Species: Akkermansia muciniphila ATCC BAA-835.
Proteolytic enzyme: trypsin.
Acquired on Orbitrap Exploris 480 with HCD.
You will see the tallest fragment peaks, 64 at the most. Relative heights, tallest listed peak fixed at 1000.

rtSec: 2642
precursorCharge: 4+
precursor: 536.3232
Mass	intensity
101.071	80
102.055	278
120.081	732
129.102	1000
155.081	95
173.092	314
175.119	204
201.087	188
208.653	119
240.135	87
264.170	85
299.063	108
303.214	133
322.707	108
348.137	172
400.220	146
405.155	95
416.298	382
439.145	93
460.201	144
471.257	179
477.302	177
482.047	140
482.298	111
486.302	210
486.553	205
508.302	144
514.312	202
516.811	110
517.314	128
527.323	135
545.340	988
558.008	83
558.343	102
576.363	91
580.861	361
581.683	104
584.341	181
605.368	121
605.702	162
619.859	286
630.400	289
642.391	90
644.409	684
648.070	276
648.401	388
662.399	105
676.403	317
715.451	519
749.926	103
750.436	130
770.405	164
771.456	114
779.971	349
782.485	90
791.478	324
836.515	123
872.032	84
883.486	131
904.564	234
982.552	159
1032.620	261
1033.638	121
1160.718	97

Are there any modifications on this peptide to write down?
None.

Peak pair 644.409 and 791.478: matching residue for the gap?
The peaks are 147.069 apart, matching phenylalanine (F) with residue mass 147.068.

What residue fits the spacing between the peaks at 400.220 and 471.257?
The gap comes to 71.037. The residue that fits is alanine (A), residue mass 71.037.

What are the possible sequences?
AEKAALEGLVKQLFVELKR [confident]

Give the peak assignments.
ion	m/z
y4	545.34
imm. F	120.08
y5	644.41
y12++	715.45
y17+++ isotope	648.40
y3	416.30
y9++	580.86
y13++	779.97
y6	791.48
b13++	676.40
a2	173.09
y10++	630.40
b12++	619.86
imm. E	102.06
y17+++	648.07
y8	1032.62
y7	904.56
y17++++	486.30
y17++++ isotope	486.55
y1	175.12
b2	201.09
b6	584.34
b5	471.26
y12+++	477.30
b8	770.41
y16+++ isotope	605.70
b10	982.55
b4	400.22
y8-NH3++	508.30
y4-H2O	527.32
y2	303.21
b9	883.49
int KQLF	517.31
y14++	836.52
y16+++	605.37
y3++	208.65
y13-NH3++	771.46
y8++	516.81
y5++	322.71
y15+++	581.68
b14++	749.93
y14+++ isotope	558.34
y9	1160.72
y4-H2O++	264.17
y15++	872.03
y14+++	558.01
imm. Q	101.07